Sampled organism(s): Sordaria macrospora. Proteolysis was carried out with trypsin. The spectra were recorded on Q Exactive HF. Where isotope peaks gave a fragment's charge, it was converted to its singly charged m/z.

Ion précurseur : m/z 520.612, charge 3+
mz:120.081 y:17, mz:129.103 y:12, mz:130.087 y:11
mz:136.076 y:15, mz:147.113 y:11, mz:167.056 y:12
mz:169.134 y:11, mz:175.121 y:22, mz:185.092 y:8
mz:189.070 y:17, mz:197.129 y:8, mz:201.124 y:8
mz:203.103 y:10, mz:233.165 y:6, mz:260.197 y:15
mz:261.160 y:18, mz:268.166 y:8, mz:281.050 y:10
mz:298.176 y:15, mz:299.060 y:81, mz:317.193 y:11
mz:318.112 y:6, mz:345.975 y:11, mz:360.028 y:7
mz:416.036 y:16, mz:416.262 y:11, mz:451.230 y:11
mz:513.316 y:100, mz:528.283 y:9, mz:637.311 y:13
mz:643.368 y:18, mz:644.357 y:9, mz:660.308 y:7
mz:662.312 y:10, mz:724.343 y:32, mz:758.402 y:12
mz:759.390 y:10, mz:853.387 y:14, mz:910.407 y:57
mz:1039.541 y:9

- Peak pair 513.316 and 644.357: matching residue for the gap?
  It works out to 131.041, which fits methionine (M) (residue mass 131.040).

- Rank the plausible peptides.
  TTLIANTSNMPVAAR
Match confidence: almost certain
Could also be: none found

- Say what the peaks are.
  {"175.12": "y1", "185.09": "b2-H2O", "203.10": "b2", "268.17": "internal PVA", "298.18": "b3-H2O", "317.19": "y3", "416.26": "y4", "513.32": "y5", "644.36": "y6", "758.40": "y7"}